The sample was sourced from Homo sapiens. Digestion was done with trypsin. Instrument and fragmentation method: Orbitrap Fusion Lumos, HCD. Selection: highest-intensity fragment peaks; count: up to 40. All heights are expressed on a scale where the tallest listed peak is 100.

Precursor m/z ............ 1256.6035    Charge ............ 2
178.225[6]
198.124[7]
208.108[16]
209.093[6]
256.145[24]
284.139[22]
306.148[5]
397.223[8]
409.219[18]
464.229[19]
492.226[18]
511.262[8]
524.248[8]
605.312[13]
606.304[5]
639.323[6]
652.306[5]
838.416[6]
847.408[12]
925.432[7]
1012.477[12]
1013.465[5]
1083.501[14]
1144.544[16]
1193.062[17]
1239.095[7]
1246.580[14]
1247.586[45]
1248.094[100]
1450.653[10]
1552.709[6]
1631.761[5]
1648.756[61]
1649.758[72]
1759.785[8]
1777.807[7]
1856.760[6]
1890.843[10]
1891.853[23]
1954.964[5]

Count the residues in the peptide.
It contains 22 residues.

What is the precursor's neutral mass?
2511.192 Da; that is (m/z − 1.00728) times 2.

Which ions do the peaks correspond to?
1248.094 [precursor-NH3++], 1649.758 [y15 iso1], 1648.756 [y15], 1247.586 [precursor-H2O++], 256.145 [internal PW-CO], 1891.853 [y17 iso1], 284.139 [internal PW], 492.226 [b4-NH3], 409.219 [y3], 208.108 [b2-H2O], 1246.580 [y11], 1083.501 [y10], 605.312 [b5-NH3], 847.408 [b7-NH3], 1012.477 [y9], 1890.843 [y17], 1450.653 [y13], 524.248 [y4], 1759.785 [y16-NH3], 397.223 [internal PWL], 198.124 [a2], 925.432 [y8], 209.093 [b2-NH3], 639.323 [internal PWLNQ], 838.416 [y7], 652.306 [y5], 1631.761 [y15-NH3], 306.148 [b3-NH3]

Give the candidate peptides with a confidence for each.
{"QPPWLNQPTGFYASSSVQDFSR": "99%"}